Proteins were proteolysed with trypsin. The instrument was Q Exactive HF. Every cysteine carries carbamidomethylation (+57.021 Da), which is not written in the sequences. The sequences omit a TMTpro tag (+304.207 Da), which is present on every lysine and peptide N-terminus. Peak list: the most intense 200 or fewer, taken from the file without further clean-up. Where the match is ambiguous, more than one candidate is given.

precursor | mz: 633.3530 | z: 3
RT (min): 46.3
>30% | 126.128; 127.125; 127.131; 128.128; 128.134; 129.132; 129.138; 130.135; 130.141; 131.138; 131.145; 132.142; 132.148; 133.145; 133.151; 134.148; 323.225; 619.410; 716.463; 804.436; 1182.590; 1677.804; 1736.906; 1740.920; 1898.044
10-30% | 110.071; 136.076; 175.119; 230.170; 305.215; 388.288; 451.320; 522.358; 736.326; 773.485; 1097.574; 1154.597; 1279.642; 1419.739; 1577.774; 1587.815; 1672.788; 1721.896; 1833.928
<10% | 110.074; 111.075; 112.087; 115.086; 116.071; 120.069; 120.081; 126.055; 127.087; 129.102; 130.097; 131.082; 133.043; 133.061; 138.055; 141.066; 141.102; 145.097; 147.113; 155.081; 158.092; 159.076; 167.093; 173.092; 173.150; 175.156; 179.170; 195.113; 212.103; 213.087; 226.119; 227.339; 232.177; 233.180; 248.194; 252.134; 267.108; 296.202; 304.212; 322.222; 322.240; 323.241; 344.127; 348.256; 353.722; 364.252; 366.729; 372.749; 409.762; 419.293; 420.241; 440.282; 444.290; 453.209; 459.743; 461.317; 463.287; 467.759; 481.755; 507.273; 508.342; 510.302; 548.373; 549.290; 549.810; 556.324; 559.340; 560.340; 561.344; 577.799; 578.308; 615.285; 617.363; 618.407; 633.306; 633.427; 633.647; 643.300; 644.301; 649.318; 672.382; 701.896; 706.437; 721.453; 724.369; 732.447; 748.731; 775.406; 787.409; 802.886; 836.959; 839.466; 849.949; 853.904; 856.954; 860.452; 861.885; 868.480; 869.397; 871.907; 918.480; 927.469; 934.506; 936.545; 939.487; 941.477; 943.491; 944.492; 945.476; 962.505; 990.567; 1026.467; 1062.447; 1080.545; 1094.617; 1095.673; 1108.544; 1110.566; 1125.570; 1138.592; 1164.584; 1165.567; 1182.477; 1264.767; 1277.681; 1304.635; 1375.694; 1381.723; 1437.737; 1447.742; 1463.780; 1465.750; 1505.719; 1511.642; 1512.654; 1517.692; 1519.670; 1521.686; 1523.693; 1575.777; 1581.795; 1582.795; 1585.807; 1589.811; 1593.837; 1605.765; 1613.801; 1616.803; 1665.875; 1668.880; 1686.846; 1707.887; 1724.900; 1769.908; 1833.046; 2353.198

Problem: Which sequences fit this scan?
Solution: RPMDGTYGPPAK
Match confidence: 0.99
Also possible: none in contention

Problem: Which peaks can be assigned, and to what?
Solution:
  451.320 y1
  522.358 y2
  619.410 y3
  716.463 y4
  773.485 y5
  936.545 y6
  1094.617 y8
  1437.737 y11
  461.317 b1
  804.436 b4
  962.505 b6
  481.755 b6^2
  1125.570 b7
  1182.590 b8
  1279.642 b9
  1447.742 b11
  724.369 b11^2
  510.302 y7-H2O^2
  1419.739 y11-H2O
  672.382 b3-NH3
  787.409 b4-NH3
  944.492 b6-H2O
  945.476 b6-NH3
  1108.544 b7-NH3
  1164.584 b8-H2O
  1165.567 b8-NH3
  934.506 a6
  1097.574 a7
  1154.597 a8
  1898.044 precursor
  252.134 int GPP
  344.127 int PMD
  112.087 imm R-NH3
  136.076 imm Y
  305.215 tag ion
  126.128 reporter ion
  127.125 reporter ion
  127.131 reporter ion
  128.128 reporter ion
  128.134 reporter ion
  129.132 reporter ion
  129.138 reporter ion
  130.135 reporter ion
  130.141 reporter ion
  131.138 reporter ion
  131.145 reporter ion
  132.142 reporter ion
  132.148 reporter ion
  133.145 reporter ion
  133.151 reporter ion
  134.148 reporter ion

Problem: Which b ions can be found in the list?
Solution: b1, b4, b6, b7, b8, b9 and b11.

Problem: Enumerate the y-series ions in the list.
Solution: y1, y2, y3, y4, y5, y6, y8 and y11.

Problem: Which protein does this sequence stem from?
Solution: AT-rich interaction domain 1A (Arid1a, D4A3E3), residues 1379 to 1390.

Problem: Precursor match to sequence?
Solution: The theoretical m/z is 633.3532, which gives an error of -0.3 ppm.